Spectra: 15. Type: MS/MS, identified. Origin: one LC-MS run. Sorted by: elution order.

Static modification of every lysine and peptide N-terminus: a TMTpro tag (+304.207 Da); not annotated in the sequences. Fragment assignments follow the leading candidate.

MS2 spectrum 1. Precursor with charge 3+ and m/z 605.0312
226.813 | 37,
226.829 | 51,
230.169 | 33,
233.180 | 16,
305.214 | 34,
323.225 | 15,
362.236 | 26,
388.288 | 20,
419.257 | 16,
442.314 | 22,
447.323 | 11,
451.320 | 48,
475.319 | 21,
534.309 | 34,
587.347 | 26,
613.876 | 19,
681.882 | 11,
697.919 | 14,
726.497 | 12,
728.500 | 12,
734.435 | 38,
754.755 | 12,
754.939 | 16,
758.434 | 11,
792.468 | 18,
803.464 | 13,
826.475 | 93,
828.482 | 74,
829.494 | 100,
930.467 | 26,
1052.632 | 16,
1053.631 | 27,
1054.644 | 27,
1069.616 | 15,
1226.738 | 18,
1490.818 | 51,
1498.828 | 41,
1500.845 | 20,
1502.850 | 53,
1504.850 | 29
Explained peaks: {"451.320": "y1", "442.314": "y2(2+)", "1226.738": "y5", "613.876": "y5(2+)", "697.919": "y7(2+)", "362.236": "b1", "419.257": "b2", "587.347": "b4", "930.467": "b7", "681.882": "b8(2+)", "305.214": "intact tag"}
Possible sequences:
  GGPAPMDKK [99%]
Formula: C62[13C]21H140N14[15N]6O21S
Error: -1.7 ppm
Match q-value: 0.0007
Protein's organism: Bdellovibrio bacteriovorus

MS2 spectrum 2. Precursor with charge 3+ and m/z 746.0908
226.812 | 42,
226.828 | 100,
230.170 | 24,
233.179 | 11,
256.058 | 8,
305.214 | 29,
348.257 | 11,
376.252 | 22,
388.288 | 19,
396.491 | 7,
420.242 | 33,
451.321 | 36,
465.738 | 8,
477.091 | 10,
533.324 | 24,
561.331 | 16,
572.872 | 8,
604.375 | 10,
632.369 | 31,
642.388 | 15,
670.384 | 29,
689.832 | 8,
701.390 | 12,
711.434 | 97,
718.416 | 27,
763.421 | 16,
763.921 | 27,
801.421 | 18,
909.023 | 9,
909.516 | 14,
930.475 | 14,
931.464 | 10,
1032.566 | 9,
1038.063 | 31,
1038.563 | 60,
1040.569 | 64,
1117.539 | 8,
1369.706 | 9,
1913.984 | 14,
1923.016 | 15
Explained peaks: {"451.321": "y1", "711.434": "y3", "718.416": "y6(2+)", "909.023": "y9(2+)", "420.242": "b1", "533.324": "b2", "670.384": "b3", "801.421": "b4", "930.475": "b5", "465.738": "b5(2+)", "763.421": "b7(2+)", "642.388": "a3", "305.214": "intact tag", "763.921": "b7(2+) M+1", "909.516": "y9(2+) M+1"}
Possible sequences:
  DLHMEYKPYK [99%]
Formula: C85[13C]21H165N17[15N]6O26S
Error: -1.7 ppm
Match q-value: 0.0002
Protein's organism: Bdellovibrio bacteriovorus

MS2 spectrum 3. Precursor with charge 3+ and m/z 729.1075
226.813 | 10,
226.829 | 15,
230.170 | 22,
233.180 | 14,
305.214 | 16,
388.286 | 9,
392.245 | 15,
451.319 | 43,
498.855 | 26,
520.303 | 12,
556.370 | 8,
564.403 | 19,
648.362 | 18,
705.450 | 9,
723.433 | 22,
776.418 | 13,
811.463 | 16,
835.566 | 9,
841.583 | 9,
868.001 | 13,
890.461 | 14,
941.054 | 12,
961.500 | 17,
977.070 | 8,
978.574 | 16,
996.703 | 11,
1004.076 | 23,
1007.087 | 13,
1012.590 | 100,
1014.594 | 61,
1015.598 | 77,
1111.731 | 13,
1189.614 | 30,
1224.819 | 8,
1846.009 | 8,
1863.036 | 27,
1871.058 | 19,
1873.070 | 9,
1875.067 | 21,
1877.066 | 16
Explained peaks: {"451.319": "y1", "564.403": "y2", "996.703": "y3", "498.855": "y3(2+)", "1111.731": "y4", "556.370": "y4(2+)", "1224.819": "y5", "705.450": "y7(2+)", "392.245": "b1", "520.303": "b2", "648.362": "b3", "776.418": "b4", "890.461": "b5", "961.500": "b6", "1189.614": "b8", "811.463": "b9(2+)", "868.001": "b10(2+)", "723.433": "precursor-NH3(3+)", "305.214": "intact tag"}
Possible sequences:
  SQQQNALDKLK [99%]
Formula: C77[13C]21H168N20[15N]6O28
Error: -1.9 ppm
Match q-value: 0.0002
Protein's organism: Bdellovibrio bacteriovorus

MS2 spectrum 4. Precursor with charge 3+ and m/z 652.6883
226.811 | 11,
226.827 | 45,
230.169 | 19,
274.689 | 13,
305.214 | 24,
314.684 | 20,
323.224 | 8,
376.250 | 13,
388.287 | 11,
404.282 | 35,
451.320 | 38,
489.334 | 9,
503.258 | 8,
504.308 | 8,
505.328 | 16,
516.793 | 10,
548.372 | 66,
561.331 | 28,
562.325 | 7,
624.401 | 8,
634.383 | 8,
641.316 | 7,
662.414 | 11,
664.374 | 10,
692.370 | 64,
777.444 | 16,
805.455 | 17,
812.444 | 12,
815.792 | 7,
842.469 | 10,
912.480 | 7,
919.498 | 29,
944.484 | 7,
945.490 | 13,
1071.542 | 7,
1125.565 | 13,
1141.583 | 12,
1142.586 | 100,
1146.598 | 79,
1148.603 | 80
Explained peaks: {"451.320": "y1", "548.372": "y2", "274.689": "y2(2+)", "662.414": "y3", "777.444": "y4", "376.250": "b1", "504.308": "b2", "561.331": "b3", "692.370": "b4", "805.455": "b5", "919.498": "b6", "664.374": "a4", "305.214": "intact tag"}
Possible sequences:
  AQGMINLM[Oxidation]DNPK [99%]
Formula: C71[13C]14H144N18[15N]4O25S2
Error: -1.8 ppm
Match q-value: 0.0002
Protein's organism: Bdellovibrio bacteriovorus

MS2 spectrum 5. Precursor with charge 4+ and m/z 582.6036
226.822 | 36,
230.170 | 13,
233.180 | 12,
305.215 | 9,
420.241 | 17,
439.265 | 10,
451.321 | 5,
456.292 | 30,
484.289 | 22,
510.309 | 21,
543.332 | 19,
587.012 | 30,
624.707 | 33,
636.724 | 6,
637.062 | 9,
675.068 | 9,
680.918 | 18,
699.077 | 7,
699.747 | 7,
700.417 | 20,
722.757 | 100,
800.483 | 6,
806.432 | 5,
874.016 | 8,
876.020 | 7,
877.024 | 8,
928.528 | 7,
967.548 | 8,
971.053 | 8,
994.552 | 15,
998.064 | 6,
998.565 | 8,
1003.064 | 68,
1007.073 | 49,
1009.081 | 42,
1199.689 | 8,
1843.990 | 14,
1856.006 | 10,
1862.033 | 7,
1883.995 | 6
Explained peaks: {"456.292": "y4", "700.417": "y6", "928.528": "y8", "680.918": "y9(2+)", "636.724": "y11(3+)", "420.241": "b1", "484.289": "b3(2+)", "510.309": "b5(3+)", "543.332": "b6(3+)", "587.012": "b7(3+)", "624.707": "b8(3+)", "439.265": "y4-NH3", "305.215": "intact tag", "637.062": "y11(3+) M+1"}
Possible sequences:
  DKDKEVMLPLAR [99%]
Formula: C85[13C]21H182N20[15N]6O28S
Error: -0.5 ppm
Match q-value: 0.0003
Protein's organism: Bdellovibrio bacteriovorus

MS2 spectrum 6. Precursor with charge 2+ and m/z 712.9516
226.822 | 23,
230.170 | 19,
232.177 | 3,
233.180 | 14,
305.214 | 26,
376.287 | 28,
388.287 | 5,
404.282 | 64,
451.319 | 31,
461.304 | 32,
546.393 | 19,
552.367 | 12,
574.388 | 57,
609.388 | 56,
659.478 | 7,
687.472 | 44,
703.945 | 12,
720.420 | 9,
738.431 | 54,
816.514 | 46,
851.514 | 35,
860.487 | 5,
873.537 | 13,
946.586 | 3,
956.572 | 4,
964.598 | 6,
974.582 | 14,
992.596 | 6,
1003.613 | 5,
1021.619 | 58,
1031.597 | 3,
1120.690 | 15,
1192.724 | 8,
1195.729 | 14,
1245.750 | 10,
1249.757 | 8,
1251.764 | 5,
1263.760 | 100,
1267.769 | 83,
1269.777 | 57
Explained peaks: {"451.319": "y1", "552.367": "y2", "609.388": "y3", "738.431": "y4", "851.514": "y5", "964.598": "y6", "1021.619": "y7", "404.282": "b1", "461.304": "b2", "574.388": "b3", "687.472": "b4", "816.514": "b5", "873.537": "b6", "974.582": "b7", "720.420": "y4-H2O", "946.586": "y6-H2O", "1003.613": "y7-H2O", "956.572": "b7-H2O", "376.287": "a1", "546.393": "a3", "659.478": "a4", "703.945": "precursor-H2O(2+)", "305.214": "intact tag"}
Possible sequences:
  VGLIEGTK [99%]
Formula: C52[13C]14H115N11[15N]4O18
Error: -0.6 ppm
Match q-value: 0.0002

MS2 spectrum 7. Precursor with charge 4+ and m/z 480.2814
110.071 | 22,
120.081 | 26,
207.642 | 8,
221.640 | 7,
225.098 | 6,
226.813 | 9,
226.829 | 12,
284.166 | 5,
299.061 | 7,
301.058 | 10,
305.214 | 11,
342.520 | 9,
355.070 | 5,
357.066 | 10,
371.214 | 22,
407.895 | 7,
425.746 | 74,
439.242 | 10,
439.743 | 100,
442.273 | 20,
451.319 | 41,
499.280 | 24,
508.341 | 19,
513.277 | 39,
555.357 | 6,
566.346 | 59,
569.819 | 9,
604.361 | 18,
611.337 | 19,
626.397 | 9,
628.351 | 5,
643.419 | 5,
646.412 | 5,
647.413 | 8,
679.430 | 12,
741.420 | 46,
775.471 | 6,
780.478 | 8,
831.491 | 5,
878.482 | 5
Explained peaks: {"451.319": "y1", "566.346": "y2", "679.430": "y3", "780.478": "y4", "442.273": "b1", "221.640": "b1(2+)", "555.357": "b2", "626.397": "b3", "741.420": "b4", "371.214": "b4(2+)", "878.482": "b5", "439.743": "b5(2+)", "513.277": "b6(2+)", "342.520": "b6(3+)", "569.819": "b7(2+)", "611.337": "b8-H2O(2+)", "110.071": "immonium H", "120.081": "immonium F", "305.214": "intact tag"}
Possible sequences:
  HLADHFLTIDK [99%]
Formula: C76[13C]14H142N18[15N]4O23
Error: -0.2 ppm
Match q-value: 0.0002
Protein's organism: Bdellovibrio bacteriovorus

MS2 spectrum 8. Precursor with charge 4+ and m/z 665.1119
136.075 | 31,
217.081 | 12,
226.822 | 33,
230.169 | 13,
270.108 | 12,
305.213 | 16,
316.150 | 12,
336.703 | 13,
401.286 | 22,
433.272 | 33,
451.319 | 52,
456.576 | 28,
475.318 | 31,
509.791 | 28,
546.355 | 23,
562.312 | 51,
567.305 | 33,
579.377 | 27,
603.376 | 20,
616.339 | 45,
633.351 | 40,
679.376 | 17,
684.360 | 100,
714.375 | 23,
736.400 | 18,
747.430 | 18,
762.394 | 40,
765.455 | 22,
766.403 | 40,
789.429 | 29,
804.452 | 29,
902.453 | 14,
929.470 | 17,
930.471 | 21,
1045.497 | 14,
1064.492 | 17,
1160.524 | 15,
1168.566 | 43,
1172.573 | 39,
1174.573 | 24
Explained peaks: {"451.319": "y1", "579.377": "y2", "765.455": "y3", "736.400": "y10(2+)", "475.318": "b2", "546.355": "b3", "603.376": "b4", "747.430": "b6", "804.452": "b7", "270.108": "int GPD", "305.213": "intact tag"}
Possible sequences:
  GLAGSGGPDGITGPHSNIWQK [90%]
Formula: C105[13C]14H187N29[15N]4O35
Error: -1.3 ppm
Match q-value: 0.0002
Protein's organism: Bdellovibrio bacteriovorus
Likely also present: QEAEADDYSYDLLR, 3+, precursor 664.65. Ions: y3 401.286, b2 562.312, b3 633.351, y5 679.376, b4 762.394, y6 766.403, y7 929.470

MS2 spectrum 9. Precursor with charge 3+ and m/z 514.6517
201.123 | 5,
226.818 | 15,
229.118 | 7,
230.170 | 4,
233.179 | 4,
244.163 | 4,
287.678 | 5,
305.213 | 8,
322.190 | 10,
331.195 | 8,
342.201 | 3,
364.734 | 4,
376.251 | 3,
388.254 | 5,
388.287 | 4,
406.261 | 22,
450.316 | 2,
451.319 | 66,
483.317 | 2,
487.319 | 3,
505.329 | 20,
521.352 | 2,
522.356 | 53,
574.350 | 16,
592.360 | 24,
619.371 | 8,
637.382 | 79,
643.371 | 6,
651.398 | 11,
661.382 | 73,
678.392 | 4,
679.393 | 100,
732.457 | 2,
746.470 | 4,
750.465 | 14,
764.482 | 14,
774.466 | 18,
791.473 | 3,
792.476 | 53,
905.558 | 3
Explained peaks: {"451.319": "y1", "522.356": "y2", "637.382": "y3", "750.465": "y4", "406.261": "b1", "505.329": "b2", "592.360": "b3", "679.393": "b4", "792.476": "b5", "905.558": "b6", "619.371": "y3-H2O", "732.457": "y4-H2O", "487.319": "b2-H2O", "574.350": "b3-H2O", "661.382": "b4-H2O", "774.466": "b5-H2O", "651.398": "a4", "764.482": "a5", "201.123": "int SL", "229.118": "int LD", "342.201": "int LLD", "305.213": "intact tag"}
Possible sequences:
  TVSSLLDAK [99%]
Formula: C56[13C]14H122N12[15N]4O21
Error: +0.7 ppm
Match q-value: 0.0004
Protein's organism: Bdellovibrio bacteriovorus

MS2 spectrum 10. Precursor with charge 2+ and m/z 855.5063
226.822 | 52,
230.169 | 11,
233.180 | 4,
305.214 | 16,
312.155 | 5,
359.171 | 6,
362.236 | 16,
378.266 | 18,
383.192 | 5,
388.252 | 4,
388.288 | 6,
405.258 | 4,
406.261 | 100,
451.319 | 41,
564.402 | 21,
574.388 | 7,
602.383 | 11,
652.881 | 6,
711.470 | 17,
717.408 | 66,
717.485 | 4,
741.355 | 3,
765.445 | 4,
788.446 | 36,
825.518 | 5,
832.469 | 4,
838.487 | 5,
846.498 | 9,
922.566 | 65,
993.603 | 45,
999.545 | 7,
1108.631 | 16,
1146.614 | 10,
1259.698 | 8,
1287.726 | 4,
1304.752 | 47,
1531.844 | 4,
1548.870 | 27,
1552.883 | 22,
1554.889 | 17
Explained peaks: {"451.319": "y1", "564.402": "y2", "711.470": "y3", "825.518": "y4", "922.566": "y5", "993.603": "y6", "1108.631": "y7", "1304.752": "y9", "652.881": "y9(2+)", "406.261": "b1", "602.383": "b3", "717.408": "b4", "788.446": "b5", "999.545": "b7", "1146.614": "b8", "1259.698": "b9", "1287.726": "y9-NH3", "378.266": "a1", "574.388": "a3", "846.498": "precursor-H2O(2+)", "312.155": "int PVD", "359.171": "int PNF", "383.192": "int PVDA", "305.214": "intact tag"}
Possible sequences:
  TPVDAPNFLK [99%]
Formula: C67[13C]14H130N14[15N]4O21
Error: -1.7 ppm
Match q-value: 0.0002
Protein's organism: Bdellovibrio bacteriovorus

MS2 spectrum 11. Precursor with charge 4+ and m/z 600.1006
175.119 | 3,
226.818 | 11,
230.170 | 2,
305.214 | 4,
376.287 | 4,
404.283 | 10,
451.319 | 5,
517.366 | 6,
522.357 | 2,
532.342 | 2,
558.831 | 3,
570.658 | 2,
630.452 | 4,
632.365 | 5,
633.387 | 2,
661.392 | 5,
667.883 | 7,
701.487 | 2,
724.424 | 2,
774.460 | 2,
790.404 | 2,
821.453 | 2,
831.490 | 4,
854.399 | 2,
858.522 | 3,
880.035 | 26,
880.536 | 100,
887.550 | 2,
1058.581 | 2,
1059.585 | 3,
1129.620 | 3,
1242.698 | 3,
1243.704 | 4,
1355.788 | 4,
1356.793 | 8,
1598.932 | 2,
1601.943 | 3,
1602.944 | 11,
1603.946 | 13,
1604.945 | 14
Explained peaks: {"451.319": "y1", "558.831": "b4(2+)", "632.365": "b5(2+)", "667.883": "b6(2+)", "724.424": "b7(2+)", "305.214": "intact tag"}
Possible sequences:
  KYSEFALQLEEK [90%]
Formula: C92[13C]21H180N18[15N]6O31
Error: -1.7 ppm
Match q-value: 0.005
Protein's organism: Bdellovibrio bacteriovorus

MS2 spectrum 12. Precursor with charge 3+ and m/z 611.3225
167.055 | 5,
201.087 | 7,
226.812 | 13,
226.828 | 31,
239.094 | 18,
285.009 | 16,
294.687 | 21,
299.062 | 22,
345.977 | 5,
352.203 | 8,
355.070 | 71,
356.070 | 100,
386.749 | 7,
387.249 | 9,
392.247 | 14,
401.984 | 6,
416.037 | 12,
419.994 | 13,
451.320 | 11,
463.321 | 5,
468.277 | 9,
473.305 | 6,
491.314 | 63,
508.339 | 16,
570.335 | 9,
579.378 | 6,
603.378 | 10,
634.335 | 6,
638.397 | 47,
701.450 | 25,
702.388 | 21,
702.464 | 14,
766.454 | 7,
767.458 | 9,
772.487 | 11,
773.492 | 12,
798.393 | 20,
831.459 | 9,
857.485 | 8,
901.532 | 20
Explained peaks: {"634.335": "y5", "468.277": "b1", "798.393": "b4", "570.335": "y5-CH4SO", "857.485": "y8-CH4SO"}
Possible sequences:
  YTNDLSSILM[Oxidation]QAR [90%]
Formula: C72[13C]7H131N19[15N]2O26S
Error: -0.7 ppm
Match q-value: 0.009
Protein's organism: Bdellovibrio bacteriovorus

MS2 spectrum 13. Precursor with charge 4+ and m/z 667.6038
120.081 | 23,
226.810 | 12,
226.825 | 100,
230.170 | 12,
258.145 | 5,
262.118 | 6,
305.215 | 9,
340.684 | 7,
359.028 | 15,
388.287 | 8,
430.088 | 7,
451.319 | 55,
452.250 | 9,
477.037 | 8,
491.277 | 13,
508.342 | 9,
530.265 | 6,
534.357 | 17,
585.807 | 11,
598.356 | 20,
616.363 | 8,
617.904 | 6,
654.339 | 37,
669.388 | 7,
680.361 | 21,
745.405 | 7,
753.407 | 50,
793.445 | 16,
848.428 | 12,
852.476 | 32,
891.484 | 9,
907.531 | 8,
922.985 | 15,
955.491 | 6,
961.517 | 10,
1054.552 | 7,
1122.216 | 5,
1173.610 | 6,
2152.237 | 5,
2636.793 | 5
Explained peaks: {"451.319": "y1", "598.356": "y2", "669.388": "y3", "955.491": "y6", "1054.552": "y7", "491.277": "b2", "654.339": "b3", "753.407": "b4", "852.476": "b5", "534.357": "y2-CH4SO", "891.484": "y6-CH4SO", "258.145": "int GSL", "262.118": "int FN", "120.081": "immonium F", "305.215": "intact tag"}
Possible sequences:
  ADYVVFNGSVGSLVGDNAM[Oxidation]K [90%]
Formula: C105[13C]14H189N25[15N]4O37S
Error: -0.4 ppm
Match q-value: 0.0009
Protein's organism: Bdellovibrio bacteriovorus

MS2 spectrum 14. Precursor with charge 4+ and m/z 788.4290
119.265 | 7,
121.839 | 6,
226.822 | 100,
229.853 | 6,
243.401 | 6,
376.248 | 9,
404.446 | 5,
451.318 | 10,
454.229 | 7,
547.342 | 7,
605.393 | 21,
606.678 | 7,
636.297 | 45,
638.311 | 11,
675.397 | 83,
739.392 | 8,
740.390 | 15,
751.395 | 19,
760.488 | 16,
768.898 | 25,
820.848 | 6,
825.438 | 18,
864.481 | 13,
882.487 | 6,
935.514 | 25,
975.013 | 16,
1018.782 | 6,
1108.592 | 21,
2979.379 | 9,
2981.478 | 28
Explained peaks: {"451.318": "y1", "740.390": "y10(2+)", "768.898": "y11(2+)", "825.438": "y12(2+)", "975.013": "y15(2+)", "1108.592": "y18(2+)", "739.392": "y18(3+)", "376.248": "b1", "638.311": "b3", "751.395": "b4", "864.481": "b5", "935.514": "b6", "454.229": "int PGIGE"}
Possible sequences:
  AM[Oxidation]DLLAPGIGEIIGGSQREDNLEK [90%]
Formula: C123[13C]14H230N32[15N]4O45S
Error: -0.6 ppm
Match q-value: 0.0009
Protein's organism: Bdellovibrio bacteriovorus

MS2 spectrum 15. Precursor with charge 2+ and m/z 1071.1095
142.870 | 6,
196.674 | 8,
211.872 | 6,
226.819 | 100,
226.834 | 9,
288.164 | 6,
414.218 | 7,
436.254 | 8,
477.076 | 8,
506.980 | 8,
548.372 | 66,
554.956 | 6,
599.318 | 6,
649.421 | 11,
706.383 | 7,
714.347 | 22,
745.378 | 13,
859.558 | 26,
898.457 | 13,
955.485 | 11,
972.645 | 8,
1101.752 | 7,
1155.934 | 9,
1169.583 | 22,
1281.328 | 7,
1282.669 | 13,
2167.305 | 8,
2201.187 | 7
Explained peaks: {"548.372": "y2", "649.421": "y3", "859.558": "y5", "972.645": "y6", "436.254": "b1", "599.318": "b2", "714.347": "b3", "898.457": "b5", "955.485": "b6", "1169.583": "b8", "1282.669": "b9"}
Possible sequences:
  MYDLAGVDLPLTPK [99%]
Formula: C86[13C]14H163N17[15N]4O27S
Error: -2.5 ppm
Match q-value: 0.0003
Protein's organism: Bdellovibrio bacteriovorus

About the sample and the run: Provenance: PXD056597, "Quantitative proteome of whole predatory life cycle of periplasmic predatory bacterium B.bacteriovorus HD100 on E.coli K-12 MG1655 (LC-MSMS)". The sample was obtained from Bdellovibrio bacteriovorus HD100. Sample conditions: strain: HD100 and K-12 MG1655; material: cell pellet; genotype: wild type; medium: Ca/HEPES buffer. The proteins underwent trypsin digestion. Instrument used: Orbitrap Fusion Lumos.